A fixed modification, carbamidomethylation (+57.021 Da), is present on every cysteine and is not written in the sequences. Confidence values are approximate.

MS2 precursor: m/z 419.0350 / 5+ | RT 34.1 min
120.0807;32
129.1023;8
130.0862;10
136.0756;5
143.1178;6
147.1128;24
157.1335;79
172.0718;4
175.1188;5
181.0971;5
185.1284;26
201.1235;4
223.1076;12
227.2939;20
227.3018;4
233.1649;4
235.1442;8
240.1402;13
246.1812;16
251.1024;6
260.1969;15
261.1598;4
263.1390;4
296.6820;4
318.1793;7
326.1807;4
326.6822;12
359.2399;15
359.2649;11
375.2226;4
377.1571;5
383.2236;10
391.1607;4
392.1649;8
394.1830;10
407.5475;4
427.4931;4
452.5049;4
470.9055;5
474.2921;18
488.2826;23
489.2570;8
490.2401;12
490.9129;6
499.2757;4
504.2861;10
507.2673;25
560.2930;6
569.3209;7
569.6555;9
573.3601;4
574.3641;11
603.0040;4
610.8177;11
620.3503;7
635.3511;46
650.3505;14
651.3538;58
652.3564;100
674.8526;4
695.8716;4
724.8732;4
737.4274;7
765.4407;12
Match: NGLTPLHVAVHHNNLDIVK
Estimated confidence: 90%
PTMs: none
Monoisotopic mass: 2090.1385 Da
Error: +0.1 ppm
Share of listed intensity explained: 15%
Bonds covered: 10 of 18
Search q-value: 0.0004
Source protein: Ankyrin-1 (ANK1, P16157)
Residues: 568-586
Organism: Homo sapiens
Neutral mass: 2090.139 Da
Residues the ladder does not order: N1-G2, P5-L6, H7-H11, H12-N13, N14-L15
Peak assignments:
y1-H2O: 129.1023
y1-NH3: 130.0862
y1: 147.1128
b2: 172.0718
y2: 246.1812
y8^3+: 318.1793
y3: 359.2649
y4: 474.2921
y13^3+: 499.2757
y15^3+: 569.3209
y15^3+ 13C: 569.6555
y16^3+: 603.0040
b13^2+: 695.8716
Further peaks fit a co-eluting peptide: QHQIIFEAIR (3+, m/z 418.90): y1 175.1188, y3 359.2399, b3 394.1830, y4 488.2826, b4 507.2673, b5 620.3503, y5 635.3511

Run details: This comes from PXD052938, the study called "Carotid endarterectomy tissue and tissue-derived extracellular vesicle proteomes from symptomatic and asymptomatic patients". The sample is from Homo sapiens. enzyme=trypsin. Fragmentation was carried out by HCD, with Orbitrap Exploris 480 as the instrument.